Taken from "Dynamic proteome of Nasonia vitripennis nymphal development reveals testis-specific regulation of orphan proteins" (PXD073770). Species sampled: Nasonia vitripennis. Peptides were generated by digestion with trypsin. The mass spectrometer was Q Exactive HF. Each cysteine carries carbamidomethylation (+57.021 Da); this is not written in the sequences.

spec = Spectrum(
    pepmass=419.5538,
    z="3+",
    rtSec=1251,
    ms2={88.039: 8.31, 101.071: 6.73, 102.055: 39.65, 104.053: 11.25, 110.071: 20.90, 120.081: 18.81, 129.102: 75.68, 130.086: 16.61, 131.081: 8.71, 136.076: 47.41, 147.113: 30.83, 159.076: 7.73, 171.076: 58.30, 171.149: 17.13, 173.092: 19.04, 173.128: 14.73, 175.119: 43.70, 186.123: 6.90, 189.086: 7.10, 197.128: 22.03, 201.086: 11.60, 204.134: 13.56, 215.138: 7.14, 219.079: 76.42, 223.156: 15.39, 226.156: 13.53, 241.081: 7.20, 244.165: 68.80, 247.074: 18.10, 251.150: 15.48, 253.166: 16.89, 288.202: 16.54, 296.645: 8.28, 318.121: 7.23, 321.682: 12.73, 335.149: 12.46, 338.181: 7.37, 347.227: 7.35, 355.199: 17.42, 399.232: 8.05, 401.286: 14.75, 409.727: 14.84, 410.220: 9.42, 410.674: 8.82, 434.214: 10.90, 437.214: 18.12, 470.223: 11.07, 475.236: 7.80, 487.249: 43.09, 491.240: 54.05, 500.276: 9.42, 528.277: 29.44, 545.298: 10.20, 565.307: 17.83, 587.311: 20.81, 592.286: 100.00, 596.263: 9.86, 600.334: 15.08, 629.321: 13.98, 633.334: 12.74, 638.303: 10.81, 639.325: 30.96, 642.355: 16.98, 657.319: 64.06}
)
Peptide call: LREEELNEPK
Confidence: 99%
Mods: none
Elemental formula: C53H89N15O20
Monoisotopic mass: 1255.6408 Da
Explained intensity: 34%
Cleavages seen: 6 of 9
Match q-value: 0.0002
Precursor neutral mass: 1255.640 Da
Residues whose order the peaks leave open: L1-E3, N7-E8
Assignments: 129.102: y1-H2O; 244.165: y2; 657.319: b5; 487.249: y4; 102.055: imm(E); 147.113: y1; 528.277: b4; 355.199: y3-H2O; 253.166: b2-NH3; 130.086: y1-NH3; 600.334: y5; 629.321: a5; 226.156: y2-H2O; 470.223: y4-NH3; 434.214: b7-NH3++; 399.232: b3